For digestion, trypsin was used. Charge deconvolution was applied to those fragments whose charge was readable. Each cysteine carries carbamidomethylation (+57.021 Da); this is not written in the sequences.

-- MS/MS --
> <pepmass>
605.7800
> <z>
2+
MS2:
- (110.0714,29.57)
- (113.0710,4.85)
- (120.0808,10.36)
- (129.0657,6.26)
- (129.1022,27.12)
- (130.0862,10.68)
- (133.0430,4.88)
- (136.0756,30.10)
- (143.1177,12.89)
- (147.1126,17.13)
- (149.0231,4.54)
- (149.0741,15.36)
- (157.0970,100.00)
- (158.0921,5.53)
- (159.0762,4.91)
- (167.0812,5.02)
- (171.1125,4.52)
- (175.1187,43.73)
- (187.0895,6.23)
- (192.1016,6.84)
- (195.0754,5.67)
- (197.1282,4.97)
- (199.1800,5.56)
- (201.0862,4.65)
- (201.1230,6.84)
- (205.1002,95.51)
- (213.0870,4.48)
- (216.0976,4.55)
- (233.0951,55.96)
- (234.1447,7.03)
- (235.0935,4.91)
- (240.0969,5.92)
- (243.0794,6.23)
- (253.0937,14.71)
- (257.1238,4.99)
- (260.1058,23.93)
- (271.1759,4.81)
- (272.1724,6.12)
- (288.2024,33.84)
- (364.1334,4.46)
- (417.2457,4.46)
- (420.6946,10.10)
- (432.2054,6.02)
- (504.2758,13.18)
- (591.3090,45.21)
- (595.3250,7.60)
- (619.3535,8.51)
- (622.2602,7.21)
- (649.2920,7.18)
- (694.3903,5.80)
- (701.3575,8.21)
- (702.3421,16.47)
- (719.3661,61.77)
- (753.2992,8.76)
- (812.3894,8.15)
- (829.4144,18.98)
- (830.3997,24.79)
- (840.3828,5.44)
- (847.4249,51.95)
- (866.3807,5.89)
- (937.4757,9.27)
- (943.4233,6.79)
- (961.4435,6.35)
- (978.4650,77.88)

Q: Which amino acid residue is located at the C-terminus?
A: Arginine, i.e. R.

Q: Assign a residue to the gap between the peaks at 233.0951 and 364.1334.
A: The gap equals 131.0383 and corresponds to methionine (M), which has a residue mass of 131.0405.

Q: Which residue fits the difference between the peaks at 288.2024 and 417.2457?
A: Observed difference: 129.0433. Matching residue: glutamate (E). Residue mass: 129.0426.

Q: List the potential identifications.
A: TMMQQSSELR
How sure: confident, 99%

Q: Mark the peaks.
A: 158.0921: y1-NH3, 175.1187: y1, 205.1002: a2, 216.0976: internal QS, 233.0951: b2, 257.1238: internal QQ, 260.1058: internal MQ, 271.1759: y2-NH3, 288.2024: y2, 364.1334: b3, 417.2457: y3, 504.2758: y4, 591.3090: y5, 701.3575: y6-H2O, 702.3421: y6-NH3, 719.3661: y6, 829.4144: y7-H2O, 830.3997: y7-NH3, 847.4249: y7, 961.4435: y8-NH3, 978.4650: y8

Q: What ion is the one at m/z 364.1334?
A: mz=364.1334; ion=b3; description=the first 3 residues (TMM), charge 1+

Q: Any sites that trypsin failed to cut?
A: No, none.

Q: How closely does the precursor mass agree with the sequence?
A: Referenced to the computed m/z of 605.7814, the error is -2.3 ppm.

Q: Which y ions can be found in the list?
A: y1, y2, y3, y4, y5, y6, y7 and y8.